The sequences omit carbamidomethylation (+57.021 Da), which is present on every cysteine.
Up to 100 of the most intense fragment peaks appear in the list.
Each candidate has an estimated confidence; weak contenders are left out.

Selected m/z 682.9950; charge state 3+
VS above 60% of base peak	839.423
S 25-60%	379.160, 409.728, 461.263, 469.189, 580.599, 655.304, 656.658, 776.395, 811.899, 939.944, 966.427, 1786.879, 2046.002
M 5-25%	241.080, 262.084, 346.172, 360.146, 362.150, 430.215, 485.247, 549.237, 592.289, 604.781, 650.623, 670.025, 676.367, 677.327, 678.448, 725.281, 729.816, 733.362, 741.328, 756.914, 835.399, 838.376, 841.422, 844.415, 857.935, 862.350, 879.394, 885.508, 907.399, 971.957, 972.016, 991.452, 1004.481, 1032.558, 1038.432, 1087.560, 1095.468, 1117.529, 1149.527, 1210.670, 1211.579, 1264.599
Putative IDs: {"NM(ox)AEQIIQEIYSQVQSK and a sodium ion in place of a proton (+21.982 Da), position not fixed by the fragments": "90%"}
Taxon: Mus musculus
Neutral mass: 2045.963 Da
Assigned peaks: [(839.423, "y7"), (966.427, "b8"), (379.160, "YSQ internal"), (461.263, "y4"), (1095.468, "b9"), (262.084, "b2"), (677.327, "p-NH3³⁺"), (725.281, "b6"), (857.935, "y14²⁺"), (676.367, "y6"), (838.376, "b7")]

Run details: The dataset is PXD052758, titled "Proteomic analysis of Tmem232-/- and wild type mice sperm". Species sampled: Mus musculus. Conditions of this sample: material: sperm from caudal epididymis; time: 8 weeks old; multiplexed genotypes: Tmem232 knockout and wild type. The digestion used trypsin. Source instrument: timsTOF Pro. Fragments with a clear isotope pattern were recalculated as singly charged ions.